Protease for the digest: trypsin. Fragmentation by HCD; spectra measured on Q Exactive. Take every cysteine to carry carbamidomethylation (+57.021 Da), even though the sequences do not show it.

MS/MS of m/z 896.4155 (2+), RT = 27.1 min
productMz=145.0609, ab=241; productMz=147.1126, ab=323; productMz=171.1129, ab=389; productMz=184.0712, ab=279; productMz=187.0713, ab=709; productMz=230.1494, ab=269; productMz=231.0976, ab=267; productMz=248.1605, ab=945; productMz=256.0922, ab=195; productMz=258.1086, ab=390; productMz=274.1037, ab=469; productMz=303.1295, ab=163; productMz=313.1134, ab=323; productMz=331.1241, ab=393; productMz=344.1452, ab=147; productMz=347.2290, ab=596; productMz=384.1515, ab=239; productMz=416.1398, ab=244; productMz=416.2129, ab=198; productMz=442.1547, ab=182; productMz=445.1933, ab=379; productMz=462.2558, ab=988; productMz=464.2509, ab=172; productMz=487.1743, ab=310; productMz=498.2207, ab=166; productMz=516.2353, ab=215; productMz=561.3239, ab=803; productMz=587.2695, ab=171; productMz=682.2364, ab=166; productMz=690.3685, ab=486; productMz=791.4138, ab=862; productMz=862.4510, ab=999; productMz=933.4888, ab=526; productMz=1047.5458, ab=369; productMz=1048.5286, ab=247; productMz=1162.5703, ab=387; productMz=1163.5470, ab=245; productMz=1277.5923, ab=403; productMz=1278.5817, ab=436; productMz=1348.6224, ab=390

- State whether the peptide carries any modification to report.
  No, nothing to report.

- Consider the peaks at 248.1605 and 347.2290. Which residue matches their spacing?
  gap=99.0685; residue=valine (V); residue mass=99.0684

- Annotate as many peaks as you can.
  y1 at 147.11, y2 at 248.16, y3 at 347.23, y4 at 462.26, y5 at 561.32, y6 at 690.37, y7 at 791.41, y8 at 862.45, y9 at 933.49, y12 at 1277.59, y13 at 1348.62, b2 at 171.11, a3 at 230.15, int GS at 145.06, int GE at 187.07, int TE at 231.10, int SGE-H2O at 256.09, int GEA at 258.11, int SGE at 274.10, int GSGE at 331.12, int EVD at 344.15, int ADDN at 416.14, int TEVD at 445.19

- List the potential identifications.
  IGSGEADDNAATEVDVTK
Est. probability: 99%

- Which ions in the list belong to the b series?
  b2.

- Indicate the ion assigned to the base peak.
  m/z 862.4510 represents y8, namely the last 8 residues (ATEVDVTK), charge 1+.

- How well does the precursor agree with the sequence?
  Calculated m/z: 896.4158; error: -0.3 ppm.

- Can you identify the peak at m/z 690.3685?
  That peak, m/z 690.3685, is y6: the last 6 residues (EVDVTK), charge 1+.